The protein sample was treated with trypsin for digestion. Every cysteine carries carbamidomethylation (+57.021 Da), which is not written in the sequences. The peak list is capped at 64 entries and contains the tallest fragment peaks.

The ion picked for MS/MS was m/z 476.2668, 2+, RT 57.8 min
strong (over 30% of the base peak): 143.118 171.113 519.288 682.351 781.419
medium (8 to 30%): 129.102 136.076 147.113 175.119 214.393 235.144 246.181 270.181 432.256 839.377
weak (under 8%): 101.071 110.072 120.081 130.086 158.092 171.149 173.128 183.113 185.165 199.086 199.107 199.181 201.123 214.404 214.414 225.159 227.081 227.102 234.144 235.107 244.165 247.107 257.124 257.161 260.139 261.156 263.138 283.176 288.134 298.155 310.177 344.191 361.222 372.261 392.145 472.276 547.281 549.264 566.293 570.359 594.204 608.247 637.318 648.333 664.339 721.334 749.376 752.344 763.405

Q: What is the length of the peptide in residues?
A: It has 9 residues.

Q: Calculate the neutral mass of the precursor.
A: 950.519 Da, obtained as 2 × (m/z − 1.00728).

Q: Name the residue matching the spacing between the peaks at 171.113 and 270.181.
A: Gap: 99.068 | Match: valine (V) | Residue mass: 99.068

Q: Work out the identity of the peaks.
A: 682.351 = y6; 519.288 = y5; 143.118 = a2; 781.419 = y7; 171.113 = b2; 136.076 = immonium Y; 235.144 = int. VY-CO; 175.119 = y1; 270.181 = b3; 432.256 = y4; 664.339 = y6-H2O; 263.138 = int. VY; 361.222 = y3; 344.191 = y3-NH3; 257.161 = y2-NH3; 158.092 = y1-NH3; 763.405 = y7-H2O

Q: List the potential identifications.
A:
1) GIVYSASVR [near certain, 99%]

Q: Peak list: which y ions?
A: y1, y3, y4, y5, y6 and y7.

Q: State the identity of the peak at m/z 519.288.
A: Peak m/z 519.288 -> y5: the last 5 residues (SASVR), charge 1+.

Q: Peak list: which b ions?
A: b2 and b3.